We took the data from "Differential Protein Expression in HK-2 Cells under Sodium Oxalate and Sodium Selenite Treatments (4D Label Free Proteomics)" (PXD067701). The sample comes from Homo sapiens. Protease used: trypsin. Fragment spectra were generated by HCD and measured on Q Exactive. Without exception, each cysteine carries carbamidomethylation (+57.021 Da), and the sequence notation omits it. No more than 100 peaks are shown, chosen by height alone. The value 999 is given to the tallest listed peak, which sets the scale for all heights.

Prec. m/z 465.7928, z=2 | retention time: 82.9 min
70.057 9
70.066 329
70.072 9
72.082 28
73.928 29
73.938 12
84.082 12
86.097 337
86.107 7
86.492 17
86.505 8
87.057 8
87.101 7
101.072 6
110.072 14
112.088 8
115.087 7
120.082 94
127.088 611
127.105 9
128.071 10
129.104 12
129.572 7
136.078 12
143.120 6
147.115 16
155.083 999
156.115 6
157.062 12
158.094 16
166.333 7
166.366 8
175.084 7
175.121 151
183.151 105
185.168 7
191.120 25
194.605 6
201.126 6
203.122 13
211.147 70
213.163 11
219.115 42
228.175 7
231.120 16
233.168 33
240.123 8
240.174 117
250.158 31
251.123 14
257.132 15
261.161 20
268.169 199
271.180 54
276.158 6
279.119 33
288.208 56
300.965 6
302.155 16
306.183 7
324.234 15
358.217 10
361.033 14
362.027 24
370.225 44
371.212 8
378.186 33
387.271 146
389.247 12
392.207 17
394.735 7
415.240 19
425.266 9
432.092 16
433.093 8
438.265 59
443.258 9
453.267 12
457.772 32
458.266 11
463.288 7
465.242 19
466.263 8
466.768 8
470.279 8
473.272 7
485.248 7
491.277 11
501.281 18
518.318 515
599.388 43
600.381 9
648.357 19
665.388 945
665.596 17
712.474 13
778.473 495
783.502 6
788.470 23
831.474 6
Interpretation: FAIPLIEK
Posterior probability: 35%
Lower-ranked matches: another sequence or form (65%)
Measured neutral mass: 929.571 Da
Explained peaks: 70.066: immonium P; 84.082: immonium K-NH3; 86.097: immonium L/I; 120.082: immonium F; 129.104: y1-H2O; 147.115: y1; 191.120: a2; 219.115: b2; 276.158: y2; 389.247: y3; 599.388: y5; 712.474: y6